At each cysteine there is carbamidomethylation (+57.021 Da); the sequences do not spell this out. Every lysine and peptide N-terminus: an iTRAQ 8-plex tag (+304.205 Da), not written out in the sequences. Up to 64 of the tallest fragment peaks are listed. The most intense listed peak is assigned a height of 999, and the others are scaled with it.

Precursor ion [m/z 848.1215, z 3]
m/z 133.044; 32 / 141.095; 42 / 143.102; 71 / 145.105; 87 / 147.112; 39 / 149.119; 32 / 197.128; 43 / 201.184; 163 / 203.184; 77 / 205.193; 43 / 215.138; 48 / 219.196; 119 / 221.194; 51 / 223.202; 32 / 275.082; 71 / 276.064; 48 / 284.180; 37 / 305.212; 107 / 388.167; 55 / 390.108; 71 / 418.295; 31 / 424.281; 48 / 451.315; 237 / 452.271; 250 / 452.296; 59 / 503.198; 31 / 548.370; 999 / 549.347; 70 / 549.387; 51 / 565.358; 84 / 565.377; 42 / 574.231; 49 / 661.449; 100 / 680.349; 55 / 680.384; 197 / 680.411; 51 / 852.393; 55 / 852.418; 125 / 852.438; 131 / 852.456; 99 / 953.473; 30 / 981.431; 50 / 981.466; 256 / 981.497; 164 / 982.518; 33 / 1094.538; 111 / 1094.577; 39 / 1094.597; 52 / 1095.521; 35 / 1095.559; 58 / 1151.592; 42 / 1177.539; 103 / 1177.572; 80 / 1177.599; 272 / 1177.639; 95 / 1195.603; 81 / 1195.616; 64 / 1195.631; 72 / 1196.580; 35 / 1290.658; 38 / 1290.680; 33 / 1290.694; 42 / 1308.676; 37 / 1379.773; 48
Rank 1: FLDGDELTLADCNLLPK
Match confidence: 99%
Mods: only the fixed ones | Monoisotopic mass: 2541.3610 Da | Error: -7.2 ppm | Matched intensity: 51% | Backbone bonds with an ion: 11 of 16 | Neutral mass: 2541.343 Da | Stretches of unproven order: G4-D5, A10-L14
Fragment matches:
m/z 133.044; 32 unknown / 141.095; 42 unknown / 143.102; 71 unknown / 145.105; 87 unknown / 147.112; 39 unknown / 149.119; 32 unknown / 197.128; 43 int(LT-H2O) / 201.184; 163 unknown / 203.184; 77 unknown / 205.193; 43 unknown / 215.138; 48 int(LT) / 219.196; 119 unknown / 221.194; 51 unknown / 223.202; 32 unknown / 275.082; 71 unknown / 276.064; 48 int(DC) / 284.180; 37 unknown / 305.212; 107 cleaved tag / 388.167; 55 unknown / 390.108; 71 int(DCN) / 418.295; 31 unknown / 424.281; 48 a1 / 451.315; 237 y1 / 452.271; 250 b1 / 452.296; 59 unknown / 503.198; 31 unknown / 548.370; 999 y2 / 549.347; 70 unknown / 549.387; 51 unknown / 565.358; 84 b2 / 565.377; 42 unknown / 574.231; 49 unknown / 661.449; 100 y3 / 680.349; 55 unknown / 680.384; 197 b3 / 680.411; 51 unknown / 852.393; 55 unknown / 852.418; 125 unknown / 852.438; 131 b5 / 852.456; 99 unknown / 953.473; 30 unknown / 981.431; 50 unknown / 981.466; 256 unknown / 981.497; 164 b6 / 982.518; 33 unknown / 1094.538; 111 unknown / 1094.577; 39 b7 / 1094.597; 52 unknown / 1095.521; 35 unknown / 1095.559; 58 unknown / 1151.592; 42 unknown / 1177.539; 103 unknown / 1177.572; 80 unknown / 1177.599; 272 b8-H2O / 1177.639; 95 unknown / 1195.603; 81 unknown / 1195.616; 64 b8 / 1195.631; 72 unknown / 1196.580; 35 unknown / 1290.658; 38 unknown / 1290.680; 33 unknown / 1290.694; 42 b9-H2O / 1308.676; 37 b9 / 1379.773; 48 unknown

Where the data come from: Organism: Felis catus. Experimental condition: time: 7 days post-infection. Digest: trypsin. For these measurements the instrument was TripleTOF 5600.